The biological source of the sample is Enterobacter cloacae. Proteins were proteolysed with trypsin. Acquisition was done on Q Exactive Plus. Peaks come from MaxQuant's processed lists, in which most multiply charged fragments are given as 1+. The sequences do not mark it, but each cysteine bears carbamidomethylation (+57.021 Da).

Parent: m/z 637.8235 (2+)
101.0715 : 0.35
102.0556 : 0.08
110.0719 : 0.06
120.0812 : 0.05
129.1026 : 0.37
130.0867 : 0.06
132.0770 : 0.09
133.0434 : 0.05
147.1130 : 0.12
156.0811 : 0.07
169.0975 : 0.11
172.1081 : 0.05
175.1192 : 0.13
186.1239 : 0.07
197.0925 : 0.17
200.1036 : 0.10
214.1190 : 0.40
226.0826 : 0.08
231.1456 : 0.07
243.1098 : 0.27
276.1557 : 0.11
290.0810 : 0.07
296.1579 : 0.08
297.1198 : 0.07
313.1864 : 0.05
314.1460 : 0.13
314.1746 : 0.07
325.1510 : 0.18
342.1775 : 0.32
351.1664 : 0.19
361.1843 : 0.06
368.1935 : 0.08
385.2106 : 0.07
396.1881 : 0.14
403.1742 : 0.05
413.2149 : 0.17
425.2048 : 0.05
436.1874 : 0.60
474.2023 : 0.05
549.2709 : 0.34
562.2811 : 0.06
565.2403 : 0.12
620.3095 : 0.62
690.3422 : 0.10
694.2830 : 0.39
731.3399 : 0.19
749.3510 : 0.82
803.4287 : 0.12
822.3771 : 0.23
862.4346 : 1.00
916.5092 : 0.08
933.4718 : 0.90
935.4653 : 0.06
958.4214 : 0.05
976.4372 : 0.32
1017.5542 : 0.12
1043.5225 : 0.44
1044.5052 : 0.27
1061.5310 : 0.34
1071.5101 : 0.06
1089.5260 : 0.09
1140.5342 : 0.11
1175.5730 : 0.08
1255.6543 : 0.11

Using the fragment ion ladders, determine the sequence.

The 2+ precursor ion, m/z 637.8235, has neutral mass 1273.632 Da.

With water plus a proton (19.018) as the starting point, the y ladder from the C-terminus reads:
y1 147.1130: +128.0952 = K
y2 276.1557: +129.0427 = E
y3 436.1874: +160.0317 = C(+57.02)
y4 549.2709: +113.0835 = L/I
y5 620.3095: +71.0386 = A
y6 749.3510: +129.0415 = E
y7 862.4346: +113.0836 = L/I
y8 933.4718: +71.0372 = A
y9 1061.5310: +128.0592 = Q
y10 1175.5730: +114.0420 = N
Spacing between the final y ion and MH+: 99.07 = V

b fragments, read from the N-terminus, starting with one proton (1.007):
b2 214.1190: +213.1117 = a gap (could be G + R, or N + V, in either order)
b3 342.1775: +128.0585 = Q
b4 413.2149: +71.0374 = A

Peptide match VNQALEALCEK; calc. mass 1273.634 Da. Telling L from I takes more than these masses.

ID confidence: near certain
Peak annotations: 862.43 is y7; 933.47 is y8; 749.35 is y6; 620.31 is y5; 436.19 is y3; 1043.52 is y9-H2O; 214.12 is b2; 129.10 is y1-H2O; 101.07 is Imm-Q; 549.27 is y4; 1061.53 is y9; 342.18 is b3; 243.11 is int(NQ); 1044.51 is y9-NH3; 731.34 is y6-H2O; 325.15 is b3-NH3; 197.09 is b2-NH3; 413.21 is b4; 396.19 is b4-NH3; 314.15 is int(NQA); 147.11 is y1; 276.16 is y2; 200.10 is int(QA); 1175.57 is y10; 102.06 is Imm-E; 186.12 is a2; 290.08 is int(CE); 385.21 is int(ALEA); 130.09 is y1-NH3; 133.04 is Imm-C(cam); 474.20 is int(EALC); 313.19 is int(QAL); 172.11 is int(QA-CO)